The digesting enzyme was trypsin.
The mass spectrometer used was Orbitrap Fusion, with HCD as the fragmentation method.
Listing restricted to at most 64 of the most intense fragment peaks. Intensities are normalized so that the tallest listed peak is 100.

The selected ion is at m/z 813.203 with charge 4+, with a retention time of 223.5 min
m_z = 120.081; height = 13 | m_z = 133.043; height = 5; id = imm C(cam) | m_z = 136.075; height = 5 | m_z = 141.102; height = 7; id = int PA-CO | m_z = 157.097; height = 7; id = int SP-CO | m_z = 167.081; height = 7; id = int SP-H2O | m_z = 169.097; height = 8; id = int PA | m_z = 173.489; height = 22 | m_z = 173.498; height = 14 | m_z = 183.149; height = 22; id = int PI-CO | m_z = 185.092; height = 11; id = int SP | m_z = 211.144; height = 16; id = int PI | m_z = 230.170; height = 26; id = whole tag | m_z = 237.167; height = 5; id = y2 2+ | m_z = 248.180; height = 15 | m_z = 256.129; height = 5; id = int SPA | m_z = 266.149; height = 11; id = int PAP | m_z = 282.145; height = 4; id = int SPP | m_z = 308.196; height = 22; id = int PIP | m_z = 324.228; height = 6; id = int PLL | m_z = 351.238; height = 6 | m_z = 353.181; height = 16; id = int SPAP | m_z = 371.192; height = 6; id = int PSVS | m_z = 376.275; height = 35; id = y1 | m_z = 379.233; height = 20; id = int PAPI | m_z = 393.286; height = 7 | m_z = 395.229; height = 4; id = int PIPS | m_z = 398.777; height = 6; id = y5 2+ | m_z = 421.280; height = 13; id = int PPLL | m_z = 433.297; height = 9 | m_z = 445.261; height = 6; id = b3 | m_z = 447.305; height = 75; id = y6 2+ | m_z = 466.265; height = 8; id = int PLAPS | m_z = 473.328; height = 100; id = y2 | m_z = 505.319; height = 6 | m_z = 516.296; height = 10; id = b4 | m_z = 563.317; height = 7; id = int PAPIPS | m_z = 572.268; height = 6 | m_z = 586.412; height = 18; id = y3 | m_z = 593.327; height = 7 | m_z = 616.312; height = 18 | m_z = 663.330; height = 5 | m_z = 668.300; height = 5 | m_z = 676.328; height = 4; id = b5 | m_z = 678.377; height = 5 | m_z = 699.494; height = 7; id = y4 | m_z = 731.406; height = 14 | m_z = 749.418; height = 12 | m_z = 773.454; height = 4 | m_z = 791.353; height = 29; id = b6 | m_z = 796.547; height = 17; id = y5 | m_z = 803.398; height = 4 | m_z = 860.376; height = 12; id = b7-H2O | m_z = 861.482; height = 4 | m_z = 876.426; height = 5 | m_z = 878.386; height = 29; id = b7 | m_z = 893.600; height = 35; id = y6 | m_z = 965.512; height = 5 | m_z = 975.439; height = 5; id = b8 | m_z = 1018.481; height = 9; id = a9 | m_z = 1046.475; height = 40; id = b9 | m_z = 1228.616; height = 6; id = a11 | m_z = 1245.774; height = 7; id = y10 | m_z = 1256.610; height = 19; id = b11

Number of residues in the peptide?
Residues: 29.

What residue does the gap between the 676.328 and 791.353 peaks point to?
Subtraction gives 115.025, which matches the residue mass of aspartate (D) (115.027).

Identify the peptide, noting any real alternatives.
- (tmt)-AGSAC(cam)DSPAPIPSVSPPLAPSPAPPLLPK(tmt) (confidence 99%)

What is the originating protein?
Nascent polypeptide associated complex subunit alpha (A0A8D2C507), residues 1660 to 1688 (other genes whose proteins hold it: 4).